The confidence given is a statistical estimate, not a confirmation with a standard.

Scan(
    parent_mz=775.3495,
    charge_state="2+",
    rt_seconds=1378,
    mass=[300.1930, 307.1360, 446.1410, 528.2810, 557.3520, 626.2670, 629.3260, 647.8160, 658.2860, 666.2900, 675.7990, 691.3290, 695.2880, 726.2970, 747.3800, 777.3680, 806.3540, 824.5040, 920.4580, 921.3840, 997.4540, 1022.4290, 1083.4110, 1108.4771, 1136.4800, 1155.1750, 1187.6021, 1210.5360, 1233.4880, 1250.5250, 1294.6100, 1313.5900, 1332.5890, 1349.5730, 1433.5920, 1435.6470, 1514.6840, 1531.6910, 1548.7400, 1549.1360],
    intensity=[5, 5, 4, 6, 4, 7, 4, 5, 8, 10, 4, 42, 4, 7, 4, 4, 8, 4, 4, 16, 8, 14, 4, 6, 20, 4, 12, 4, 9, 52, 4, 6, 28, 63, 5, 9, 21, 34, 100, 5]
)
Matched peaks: 300.1930 (b3), 528.2810 (b5), 629.3260 (b6), 666.2900 (y11-H2O²⁺), 691.3290 (y5), 806.3540 (y6), 921.3840 (y7), 1022.4290 (y8), 1136.4800 (y9), 1233.4880 (y10-NH3), 1250.5250 (y10), 1349.5730 (y11)
Proposed peptide: SIVNNTDDPWTC(cam)K
Est. probability: 99%
Chemical formula: C65H100N18O24S
Monoisotopic mass: 1548.6879 Da
Share of listed intensity explained: 44%
Bonds covered: 7 of 12
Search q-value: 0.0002
Observed mass: 1548.684 Da
Order not fixed by the main ion series: S1-I2, P9-K13

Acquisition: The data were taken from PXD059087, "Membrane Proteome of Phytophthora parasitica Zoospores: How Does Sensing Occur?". The sample comes from Phytophthora nicotianae. The study asks which membrane proteins of Phytophthora parasitica zoospores could mediate environmental sensing, and whether they are polarized between flagella and cell body. Flagella and cell bodies were separated by vortexing, enriched for membrane proteins, gel-fractionated into bands and analysed by label-free LC-MS/MS in four biological replicates per fraction. Recorded for this sample: material: zoospore flagella membrane fraction; time: zoospore stage; medium: V8 liquid medium, then 2% water agar for 7 days, zoospores released in water; extract: membrane-enriched (Mem-PER), SDS-PAGE gel band in-gel tryptic digest. The proteins had been digested by trypsin. Instrument | timsTOF Pro.